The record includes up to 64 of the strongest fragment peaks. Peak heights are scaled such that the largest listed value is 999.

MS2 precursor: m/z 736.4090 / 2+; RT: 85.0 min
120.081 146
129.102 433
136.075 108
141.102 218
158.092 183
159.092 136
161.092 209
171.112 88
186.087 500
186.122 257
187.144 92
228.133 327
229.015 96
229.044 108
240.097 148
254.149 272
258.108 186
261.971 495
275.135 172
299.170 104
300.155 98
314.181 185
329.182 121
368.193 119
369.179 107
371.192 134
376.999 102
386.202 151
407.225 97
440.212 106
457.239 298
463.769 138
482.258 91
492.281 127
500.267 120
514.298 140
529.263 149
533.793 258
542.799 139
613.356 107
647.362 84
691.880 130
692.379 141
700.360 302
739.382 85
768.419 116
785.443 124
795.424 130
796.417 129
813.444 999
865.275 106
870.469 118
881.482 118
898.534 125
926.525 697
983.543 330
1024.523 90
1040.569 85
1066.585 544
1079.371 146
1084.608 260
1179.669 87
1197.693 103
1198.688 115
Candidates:
- [Carbamidomethyl]-KQSLGELIGTLNAA - 0.45
- K[Carbamidomethyl]QSLGELIGTLNAA - 0.30
- KQSLGE[Carbamidomethyl]LIGTLNAA - 0.05
- something unlisted - 0.20
Same sequence; the site is what is uncertain.
Neutral mass: 1470.803 Da
Matched peaks (top candidate): [(813.444, "b7"), (926.525, "b8"), (1066.585, "b10-H2O"), (186.087, "internal NA"), (983.543, "b9"), (228.133, "internal LN"), (700.360, "b6"), (1084.608, "b10"), (533.793, "b10-H2O 2+"), (186.122, "b1"), (161.092, "y2"), (258.108, "y3-NH3"), (314.181, "b2"), (158.092, "internal NA-CO"), (275.135, "y3"), (386.202, "internal QSLG"), (529.263, "y6-NH3"), (692.379, "b13 2+ 13C"), (514.298, "b4"), (542.799, "b10 2+"), (463.769, "b8 2+"), (371.192, "y4-NH3"), (691.880, "b13 2+"), (795.424, "b7-H2O"), (796.417, "b7-NH3"), (492.281, "b9 2+"), (898.534, "a8"), (329.182, "internal QSL"), (1198.688, "b11 13C"), (299.170, "internal LNA"), (1197.693, "b11"), (300.155, "internal LGE"), (407.225, "b7 2+"), (171.112, "internal LG"), (1179.669, "b11-H2O"), (647.362, "b12-H2O 2+")]

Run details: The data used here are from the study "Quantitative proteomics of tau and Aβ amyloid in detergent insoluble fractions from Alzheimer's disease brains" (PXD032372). Organism(s): Homo sapiens. Conditions of this sample: material: frontal cortex; clinical group: Alzheimer's disease. The protease used was Lys-N. Spectra from Orbitrap Eclipse, fragmentation method HCD.